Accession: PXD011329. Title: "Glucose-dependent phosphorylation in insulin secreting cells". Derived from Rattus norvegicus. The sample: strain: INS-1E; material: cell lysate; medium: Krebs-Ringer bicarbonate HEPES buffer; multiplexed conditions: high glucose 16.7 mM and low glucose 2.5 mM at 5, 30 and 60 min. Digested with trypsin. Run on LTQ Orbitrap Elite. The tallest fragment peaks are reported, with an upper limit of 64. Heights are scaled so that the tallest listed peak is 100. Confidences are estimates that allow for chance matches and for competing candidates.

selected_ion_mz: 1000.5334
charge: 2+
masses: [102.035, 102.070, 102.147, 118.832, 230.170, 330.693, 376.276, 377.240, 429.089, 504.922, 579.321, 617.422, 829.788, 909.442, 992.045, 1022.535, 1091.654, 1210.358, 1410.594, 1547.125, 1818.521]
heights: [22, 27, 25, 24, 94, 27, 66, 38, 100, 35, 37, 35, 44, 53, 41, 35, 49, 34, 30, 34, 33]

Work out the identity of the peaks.
376.28 → y1+
617.42 → y3+
1091.65 → y7+
377.24 → b1+
579.32 → b3+
909.44 → b6+
1022.54 → b7+
992.05 → parent-NH3++
230.17 → tag ion

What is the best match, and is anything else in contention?
[TMT6plex]-FMATNDLMTELQK[TMT6plex] [firm]

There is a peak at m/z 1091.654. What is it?
The ion observed at m/z 1091.654 is y7+. It represents the last 7 residues (LMTELQK), charge 1+.

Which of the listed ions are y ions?
y1, y3 and y7.

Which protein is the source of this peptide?
Cullin-associated NEDD8-dissociated protein 1 (Cand1, P97536), residues 24 to 36.

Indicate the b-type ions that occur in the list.
b1, b3, b6 and b7.